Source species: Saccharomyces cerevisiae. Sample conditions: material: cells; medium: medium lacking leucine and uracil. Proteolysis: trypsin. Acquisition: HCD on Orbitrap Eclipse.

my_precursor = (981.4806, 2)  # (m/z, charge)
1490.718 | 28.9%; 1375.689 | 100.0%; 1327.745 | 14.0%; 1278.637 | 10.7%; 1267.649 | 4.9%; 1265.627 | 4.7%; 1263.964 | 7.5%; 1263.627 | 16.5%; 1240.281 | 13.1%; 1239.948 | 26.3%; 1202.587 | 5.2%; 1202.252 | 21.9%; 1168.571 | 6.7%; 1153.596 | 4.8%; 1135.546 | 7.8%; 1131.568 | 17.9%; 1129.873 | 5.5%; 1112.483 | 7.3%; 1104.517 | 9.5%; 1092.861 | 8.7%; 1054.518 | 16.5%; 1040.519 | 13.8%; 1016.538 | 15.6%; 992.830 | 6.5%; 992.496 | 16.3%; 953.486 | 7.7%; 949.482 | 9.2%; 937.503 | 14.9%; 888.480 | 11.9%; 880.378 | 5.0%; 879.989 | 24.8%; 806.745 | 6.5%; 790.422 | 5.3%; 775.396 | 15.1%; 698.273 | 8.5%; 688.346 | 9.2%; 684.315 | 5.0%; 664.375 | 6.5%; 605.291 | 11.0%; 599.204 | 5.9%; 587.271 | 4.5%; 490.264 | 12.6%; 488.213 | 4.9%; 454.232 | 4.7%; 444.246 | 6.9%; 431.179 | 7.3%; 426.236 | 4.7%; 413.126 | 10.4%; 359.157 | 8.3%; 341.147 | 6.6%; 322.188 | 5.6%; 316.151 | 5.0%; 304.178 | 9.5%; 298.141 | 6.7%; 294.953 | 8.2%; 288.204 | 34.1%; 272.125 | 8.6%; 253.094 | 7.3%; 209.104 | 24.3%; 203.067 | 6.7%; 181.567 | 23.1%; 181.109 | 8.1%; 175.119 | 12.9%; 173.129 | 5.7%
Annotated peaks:
y1 175.119
y2 288.204
y4 490.264
y5 605.291
y6 775.396
y7 888.480
y8 1016.538
y9 1131.568
y10 1278.637
y11 1375.689
y11²⁺ 688.346
y12 1490.718
b3 272.125
b4 359.157
b6 587.271
b7 684.315
b4-H2O 341.147
b5-H2O 454.232
int(DS) 203.067
int(DSL-H2O) 298.141
int(DSL) 316.151
int(DSLD) 431.179
int(PFDQ) 488.213
Candidates: {"GVDSLDPFDQIK[+42.0106]DSDIR": "very high, 99%"}
Modifications: acetylation on K12
Intensity explained: 45%
Cleavages seen: 13 of 16
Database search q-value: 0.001
From protein: Vacuolar protein sorting-associated protein 1 (VPS1, P21576)
Position in protein: 412-428
Measured neutral mass: 1960.947 Da
Cleavage: one end was not made by the enzyme
Residues the ladder does not order: G1-D3, S14-D15